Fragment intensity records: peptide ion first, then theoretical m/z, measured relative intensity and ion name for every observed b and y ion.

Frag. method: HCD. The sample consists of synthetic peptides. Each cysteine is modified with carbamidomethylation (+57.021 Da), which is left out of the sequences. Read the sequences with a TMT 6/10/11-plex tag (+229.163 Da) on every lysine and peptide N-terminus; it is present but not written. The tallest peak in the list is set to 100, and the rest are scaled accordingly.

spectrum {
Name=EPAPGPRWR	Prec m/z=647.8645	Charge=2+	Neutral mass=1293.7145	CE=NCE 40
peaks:
[175.119, 34.0] = y1
[359.213, 100.0] = b1
[361.198, 12.0] = y2
[384.717, 12.0] = y6++
[420.235, 3.0] = y7++
[456.266, 15.0] = b2
[467.769, 18.0] = b7++
[468.762, 33.0] = y8++
[527.303, 33.0] = b3
[560.809, 4.0] = b8++
[614.352, 9.0] = y4
[671.374, 2.0] = y5
[681.377, 18.0] = b5
[768.426, 14.0] = y6
[839.464, 2.0] = y7
[934.531, 3.0] = b7
[936.516, 55.0] = y8
}

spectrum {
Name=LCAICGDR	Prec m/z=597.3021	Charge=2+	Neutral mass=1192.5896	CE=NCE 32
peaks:
[175.119, 100.0] = y1
[290.146, 2.0] = y2
[343.254, 29.0] = b1
[347.167, 8.0] = y3
[503.285, 18.0] = b2
[507.198, 9.0] = y4
[574.322, 42.0] = b3
[620.282, 7.0] = y5
[687.406, 52.0] = b4
[691.319, 13.0] = y6
[847.437, 21.0] = b5
[851.350, 49.0] = y7
[904.458, 7.0] = b6
[1019.485, 74.0] = b7
}

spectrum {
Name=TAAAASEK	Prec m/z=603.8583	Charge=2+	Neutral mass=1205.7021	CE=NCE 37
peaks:
[331.218, 58.0] = b1
[376.276, 94.0] = y1
[402.255, 72.0] = b2
[473.292, 100.0] = b3
[544.329, 69.0] = b4
[592.350, 65.0] = y3
[615.366, 61.0] = b5
[663.387, 57.0] = y4
[702.398, 30.0] = b6
[734.425, 85.0] = y5
[805.462, 54.0] = y6
[831.441, 32.0] = b7
[876.499, 91.0] = y7
}

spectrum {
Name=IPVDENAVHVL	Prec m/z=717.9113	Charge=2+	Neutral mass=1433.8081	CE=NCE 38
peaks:
[231.170, 10.0] = y2
[343.254, 100.0] = b1
[368.229, 51.0] = y3
[440.307, 3.0] = b2
[467.298, 3.0] = y4
[538.335, 1.0] = y5
[539.375, 30.0] = b3
[602.830, 28.0] = b9++
[652.378, 4.0] = y6
[654.402, 46.0] = b4
[781.420, 1.0] = y7
[783.445, 33.0] = b5
[897.488, 33.0] = b6
[968.525, 81.0] = b7
[1067.593, 79.0] = b8
[1092.568, 5.0] = y10
}

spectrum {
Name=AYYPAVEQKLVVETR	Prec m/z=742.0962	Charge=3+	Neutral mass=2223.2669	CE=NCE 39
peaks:
[175.119, 80.0] = y1
[276.167, 100.0] = y2
[301.207, 80.0] = b1
[405.209, 13.3] = y3
[464.271, 80.0] = b2
[601.377, 26.7] = y8++
[603.346, 13.3] = y5
[627.334, 80.0] = b3
[665.898, 6.7] = y9++
[715.432, 13.3] = y10++
[716.430, 13.3] = y6
[754.929, 26.7] = b9++
[795.424, 26.7] = b5
[799.477, 66.7] = y12++
[811.471, 26.7] = b10++
[861.006, 13.3] = b11++
[881.009, 13.3] = y13++
[894.492, 13.3] = b6
[910.540, 13.3] = b12++
[962.541, 6.7] = y14++
[975.061, 6.7] = b13++
[1023.535, 13.3] = b7
[1025.585, 20.0] = b14++
[1330.789, 6.7] = y9
[1597.948, 6.7] = y12
}

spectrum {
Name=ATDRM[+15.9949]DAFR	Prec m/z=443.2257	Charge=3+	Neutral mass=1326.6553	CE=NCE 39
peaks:
[175.119, 76.6] = y1
[301.207, 18.2] = b1
[322.187, 19.5] = y2
[337.195, 31.2] = b4++
[393.224, 100.0] = y3
[402.255, 20.8] = b2
[406.198, 6.5] = y6++
[410.713, 1.3] = b5++
[468.226, 18.2] = b6++
[503.745, 6.5] = b7++
[508.251, 42.8] = y4
[517.282, 68.8] = b3
[577.279, 2.6] = b8++
[655.287, 1.3] = y5
}

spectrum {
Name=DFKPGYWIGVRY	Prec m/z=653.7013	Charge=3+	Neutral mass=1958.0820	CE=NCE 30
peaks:
[182.081, 7.0] = y1
[345.197, 38.0] = b1
[425.265, 100.0] = b3++
[473.792, 6.0] = b4++
[492.266, 9.0] = b2
[494.272, 15.0] = y4
[502.302, 14.0] = b5++
[583.834, 62.0] = b6++
[607.356, 15.0] = y5
[676.874, 66.0] = b7++
[733.416, 46.0] = b8++
[734.419, 22.0] = y10++
[761.927, 45.0] = b9++
[793.436, 15.0] = y6
[807.953, 52.0] = y11++
[811.461, 16.0] = b10++
[849.523, 7.0] = b3
[1110.573, 34.0] = y9
}